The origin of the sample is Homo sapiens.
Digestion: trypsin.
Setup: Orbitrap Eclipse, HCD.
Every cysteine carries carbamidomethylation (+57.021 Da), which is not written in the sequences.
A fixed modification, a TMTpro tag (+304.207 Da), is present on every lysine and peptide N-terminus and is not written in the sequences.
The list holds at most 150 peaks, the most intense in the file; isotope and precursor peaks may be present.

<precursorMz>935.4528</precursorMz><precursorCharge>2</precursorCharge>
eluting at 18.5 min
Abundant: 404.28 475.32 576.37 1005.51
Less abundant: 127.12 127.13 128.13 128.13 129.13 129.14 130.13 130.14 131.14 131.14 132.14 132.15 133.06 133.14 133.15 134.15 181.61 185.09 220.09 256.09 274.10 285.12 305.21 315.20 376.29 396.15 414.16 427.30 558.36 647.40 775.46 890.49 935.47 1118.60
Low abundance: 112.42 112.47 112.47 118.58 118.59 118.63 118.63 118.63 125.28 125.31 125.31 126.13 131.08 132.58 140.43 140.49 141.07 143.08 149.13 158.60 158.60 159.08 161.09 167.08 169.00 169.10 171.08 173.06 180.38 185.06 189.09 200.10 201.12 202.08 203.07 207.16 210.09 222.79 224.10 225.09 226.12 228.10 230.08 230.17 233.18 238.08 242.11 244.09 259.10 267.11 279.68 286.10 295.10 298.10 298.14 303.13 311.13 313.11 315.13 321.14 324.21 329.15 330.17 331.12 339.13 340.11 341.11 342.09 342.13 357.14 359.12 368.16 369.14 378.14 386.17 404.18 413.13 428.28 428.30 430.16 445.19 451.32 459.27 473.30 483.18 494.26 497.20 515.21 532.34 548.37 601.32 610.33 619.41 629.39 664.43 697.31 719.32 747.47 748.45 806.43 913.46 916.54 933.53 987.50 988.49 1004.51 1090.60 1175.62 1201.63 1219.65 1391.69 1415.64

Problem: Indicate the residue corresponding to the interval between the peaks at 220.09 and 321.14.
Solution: For a gap of 101.05, the match is threonine (T), with residue mass 101.05.

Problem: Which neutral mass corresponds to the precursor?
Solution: It is 1868.891 Da, since (m/z − 1.00728) × 2 gives that value.

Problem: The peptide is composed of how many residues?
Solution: It has 16 residues.

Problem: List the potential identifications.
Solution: VATAQDDITGDGTTSN - confident

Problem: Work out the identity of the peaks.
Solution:
- 1005.51: b7
- 404.28: b1
- 576.37: b3
- 475.32: b2
- 647.40: b4
- 376.29: a1
- 133.15: reporter ion
- 132.15: reporter ion
- 133.14: reporter ion
- 890.49: b6
- 305.21: intact tag
- 775.46: b5
- 129.14: reporter ion
- 132.14: reporter ion
- 129.13: reporter ion
- 131.14: reporter ion
- 128.13: reporter ion
- 558.36: b3-H2O
- 130.13: reporter ion
- 220.09: y2
- 131.14: reporter ion
- 128.13: reporter ion
- 130.14: reporter ion
- 1118.60: b8
- 256.09: int TGD-H2O
- 127.12: reporter ion
- 274.10: int TGD
- 134.15: reporter ion
- 127.13: reporter ion
- 126.13: reporter ion
- 171.08: int TS-H2O
- 203.07: y2-NH3
- 359.12: int QDD
- 629.39: b4-H2O
- 161.09: int TS-CO
- 159.08: int TG
- 1090.60: a8
- 189.09: int TS
- 321.14: y3
- 619.41: a4
- 331.12: int TGDG
- 200.10: int AQ
- 230.08: int GDG
- 303.13: y3-H2O
- 244.09: int QD
- 202.08: y2-H2O
- 173.06: int GD
- 988.49: b7-NH3
- 141.07: int TG-H2O
- 445.19: int DDIT
- 747.47: a5
- 548.37: a3
- 1219.65: b9
- 987.50: b7-H2O
- 1201.63: b9-H2O
- 430.16: int AQDD
- 131.08: int TG-CO
- 315.13: int AQD
- 330.17: int DIT
- 1391.69: b11
- 404.18: y4-H2O